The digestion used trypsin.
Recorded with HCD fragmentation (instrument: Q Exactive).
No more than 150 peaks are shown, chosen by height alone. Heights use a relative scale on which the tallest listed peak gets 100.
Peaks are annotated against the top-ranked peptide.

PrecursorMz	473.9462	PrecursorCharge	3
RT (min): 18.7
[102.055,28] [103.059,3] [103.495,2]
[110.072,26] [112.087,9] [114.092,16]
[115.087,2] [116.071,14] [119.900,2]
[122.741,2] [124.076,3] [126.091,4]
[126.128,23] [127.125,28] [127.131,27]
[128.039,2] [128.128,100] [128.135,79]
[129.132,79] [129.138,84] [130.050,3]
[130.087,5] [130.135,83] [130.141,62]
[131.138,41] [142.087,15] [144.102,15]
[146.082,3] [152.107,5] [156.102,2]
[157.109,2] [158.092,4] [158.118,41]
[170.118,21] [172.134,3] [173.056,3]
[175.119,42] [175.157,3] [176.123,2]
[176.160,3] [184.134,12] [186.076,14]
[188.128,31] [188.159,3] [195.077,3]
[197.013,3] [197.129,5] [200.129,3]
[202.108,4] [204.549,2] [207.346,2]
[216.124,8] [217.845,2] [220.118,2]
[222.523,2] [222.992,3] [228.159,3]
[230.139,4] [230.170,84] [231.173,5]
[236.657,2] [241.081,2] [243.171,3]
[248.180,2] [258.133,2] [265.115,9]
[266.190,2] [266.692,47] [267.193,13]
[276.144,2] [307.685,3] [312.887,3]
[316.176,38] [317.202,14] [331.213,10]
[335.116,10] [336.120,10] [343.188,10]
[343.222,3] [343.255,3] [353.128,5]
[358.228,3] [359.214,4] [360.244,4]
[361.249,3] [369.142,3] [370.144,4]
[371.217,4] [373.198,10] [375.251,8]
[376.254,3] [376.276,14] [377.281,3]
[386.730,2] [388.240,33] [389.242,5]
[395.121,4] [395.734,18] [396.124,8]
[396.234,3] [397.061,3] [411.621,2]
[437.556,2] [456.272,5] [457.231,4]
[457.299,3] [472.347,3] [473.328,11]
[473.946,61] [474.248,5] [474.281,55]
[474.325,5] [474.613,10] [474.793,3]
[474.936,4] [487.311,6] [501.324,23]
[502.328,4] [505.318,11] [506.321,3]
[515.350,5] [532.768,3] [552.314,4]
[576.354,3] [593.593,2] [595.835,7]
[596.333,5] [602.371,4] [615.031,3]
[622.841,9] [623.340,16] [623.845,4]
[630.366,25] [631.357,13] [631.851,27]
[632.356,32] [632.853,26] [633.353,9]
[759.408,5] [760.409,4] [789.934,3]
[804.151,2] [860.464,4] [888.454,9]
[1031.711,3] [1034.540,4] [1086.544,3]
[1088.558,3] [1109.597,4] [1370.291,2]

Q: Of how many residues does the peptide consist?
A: Residue count: 8.

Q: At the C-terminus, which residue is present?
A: It is arginine (R).

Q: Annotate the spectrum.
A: 175.119 -> y1 +R | 266.692 -> y2++ +K[TMT6plex] | 331.213 -> y3++ +E | 395.734 -> y4++ +E | 552.314 -> y7++ +ALE | 317.202 -> b1 +[TMT6plex]-S | 388.240 -> b2 +A | 501.324 -> b3 +L | 630.366 -> b4 +E | 759.408 -> b5 +E | 888.454 -> b6 +E | 157.109 -> y1-H2O | 158.092 -> y1-NH3 | 515.350 -> y2-NH3 | 386.730 -> y4-H2O++ | 360.244 -> a2 | 602.371 -> a4 | 473.946 -> precursor+++ | 102.055 -> E immonium | 112.087 -> R-NH3 immonium | 230.170 -> cleaved tag | 126.128 -> reporter | 127.125 -> reporter | 127.131 -> reporter | 128.128 -> reporter | 128.135 -> reporter | 129.132 -> reporter | 129.138 -> reporter | 130.135 -> reporter | 130.141 -> reporter | 131.138 -> reporter | 103.059 -> E immonium iso1 | 176.123 -> y1 iso1 | 231.173 -> cleaved tag iso1 | 267.193 -> y2++ iso1 | 389.242 -> b2 iso1 | 396.234 -> y4++ iso1 | 474.281 -> precursor+++ iso1 | 474.613 -> precursor+++ iso2 | 502.328 -> b3 iso1 | 760.409 -> b5 iso1

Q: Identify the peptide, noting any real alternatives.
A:
#1 [TMT6plex]-SALEEEK[TMT6plex]R (0.99)

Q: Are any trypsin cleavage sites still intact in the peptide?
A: Missed sites: 1, after K7.